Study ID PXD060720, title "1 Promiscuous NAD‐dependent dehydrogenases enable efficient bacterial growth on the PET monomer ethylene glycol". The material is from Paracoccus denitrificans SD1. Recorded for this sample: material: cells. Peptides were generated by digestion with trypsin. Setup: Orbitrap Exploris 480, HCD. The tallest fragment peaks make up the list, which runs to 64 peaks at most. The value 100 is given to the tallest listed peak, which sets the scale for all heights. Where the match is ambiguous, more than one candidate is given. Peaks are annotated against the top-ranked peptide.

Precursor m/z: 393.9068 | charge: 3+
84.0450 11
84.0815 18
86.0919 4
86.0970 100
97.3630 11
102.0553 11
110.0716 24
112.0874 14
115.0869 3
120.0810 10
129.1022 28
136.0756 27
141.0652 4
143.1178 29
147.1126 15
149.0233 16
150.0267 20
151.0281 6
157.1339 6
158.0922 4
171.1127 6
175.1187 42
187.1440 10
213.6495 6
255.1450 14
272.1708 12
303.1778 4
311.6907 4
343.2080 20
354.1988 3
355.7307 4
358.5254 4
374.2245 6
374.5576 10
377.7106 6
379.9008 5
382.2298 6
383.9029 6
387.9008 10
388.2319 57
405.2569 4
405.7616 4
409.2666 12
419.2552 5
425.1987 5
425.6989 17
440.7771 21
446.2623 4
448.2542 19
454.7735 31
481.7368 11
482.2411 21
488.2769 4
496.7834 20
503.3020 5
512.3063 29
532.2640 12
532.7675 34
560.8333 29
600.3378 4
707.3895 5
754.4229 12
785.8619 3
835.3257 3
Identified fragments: immonium L/I 86.0970; immonium R-NH3 112.0874; int(GL-CO) 143.1178; y1-NH3 158.0922; int(GL) 171.1127; y1 175.1187; b3^2 213.6495; y2-NH3 255.1450; y2 272.1708; y3 343.2080; b7-NH3^2 354.1988; y8^2 377.7106; precursor-H2O^3 387.9008; precursor-NH3^3 388.2319; b3-NH3 409.2666; b8^2 419.2552; b9-NH3^2 446.2623; b9^2 454.7735; b10^2 503.3020; y10^2 512.3063; y6 600.3378; b7-NH3 707.3895; y8 754.4229
Proposed peptides:
1. RIRPGSGLAPR (secure, 99%)
Matched intensity: 47%
Backbone bonds with an ion: 6 of 10
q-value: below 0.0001
Protein: N-acetylneuraminate synthase (Pden_3556, A1B7Y2)
Protein positions: 314-324
Measured neutral mass: 1178.699 Da